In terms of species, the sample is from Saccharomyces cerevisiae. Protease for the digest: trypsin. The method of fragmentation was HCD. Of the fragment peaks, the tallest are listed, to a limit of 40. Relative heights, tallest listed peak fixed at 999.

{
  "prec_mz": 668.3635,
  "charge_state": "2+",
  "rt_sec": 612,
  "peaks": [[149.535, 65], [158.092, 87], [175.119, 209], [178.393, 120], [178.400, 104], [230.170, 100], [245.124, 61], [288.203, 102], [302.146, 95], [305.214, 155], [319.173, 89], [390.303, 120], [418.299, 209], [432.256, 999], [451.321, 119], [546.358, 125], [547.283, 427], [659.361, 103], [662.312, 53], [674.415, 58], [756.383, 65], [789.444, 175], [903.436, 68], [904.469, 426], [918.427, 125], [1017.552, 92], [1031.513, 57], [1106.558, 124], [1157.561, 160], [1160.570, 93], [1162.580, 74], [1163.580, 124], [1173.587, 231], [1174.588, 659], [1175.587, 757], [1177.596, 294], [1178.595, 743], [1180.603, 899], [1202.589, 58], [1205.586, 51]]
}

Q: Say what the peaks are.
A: y1 175.12, y3 319.17, y4 432.26, y5 547.28, y6 662.31, y8 918.43, b1 418.30, b2 546.36, b3 674.42, b4 789.44, b5 904.47, b6 1017.55, y1-NH3 158.09, y2-NH3 245.12, y3-NH3 302.15, a1 390.30, p-H2O 2+ 659.36, whole tag 305.21

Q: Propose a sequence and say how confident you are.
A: [TMTpro]-LQQDDIGSR
Match confidence: confident

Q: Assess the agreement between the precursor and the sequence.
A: m/z (calc) = 668.3630; error = +0.7 ppm.

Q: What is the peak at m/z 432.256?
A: The ion y4 gives the peak at m/z 432.256; it corresponds to the last 4 residues (IGSR), charge 1+.